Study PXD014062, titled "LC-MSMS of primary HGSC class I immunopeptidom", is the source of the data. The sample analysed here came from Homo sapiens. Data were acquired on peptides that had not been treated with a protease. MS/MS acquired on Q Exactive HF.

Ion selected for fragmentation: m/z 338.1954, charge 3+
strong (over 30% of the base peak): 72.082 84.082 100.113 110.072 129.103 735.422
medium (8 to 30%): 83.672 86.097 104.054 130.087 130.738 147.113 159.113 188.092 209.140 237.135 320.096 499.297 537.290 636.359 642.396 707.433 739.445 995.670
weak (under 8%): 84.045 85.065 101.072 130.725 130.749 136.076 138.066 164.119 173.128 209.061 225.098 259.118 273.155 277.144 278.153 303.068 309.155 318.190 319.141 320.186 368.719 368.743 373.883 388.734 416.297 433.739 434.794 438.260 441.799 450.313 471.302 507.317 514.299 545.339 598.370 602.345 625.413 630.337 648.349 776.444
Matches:
1) HVSGRVVMK (confidence 0.99)
Elemental formula: C43H77N15O11S; Monoisotopic mass: 1011.5648 Da; Precursor mass error: -0.4 ppm; Share of listed intensity explained: 61%; Bonds covered: 6 of 8; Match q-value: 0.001; Protein's organism: Homo sapiens; Order not fixed by the main ion series: S3-R5
Annotated peaks: 72.082 [imm V] | 84.082 [imm K-NH3] | 104.054 [imm M] | 110.072 [imm H] | 129.103 [y1-H2O+] | 130.087 [y1-NH3+] | 147.113 [y1+] | 209.140 [a2+] | 237.135 [b2+] | 278.153 [y2+] | 433.739 [b8++] | 438.260 [y8++] | 537.290 [b5+] | 636.359 [b6+] | 707.433 [a7+] | 735.422 [b7+] | 776.444 [y7+]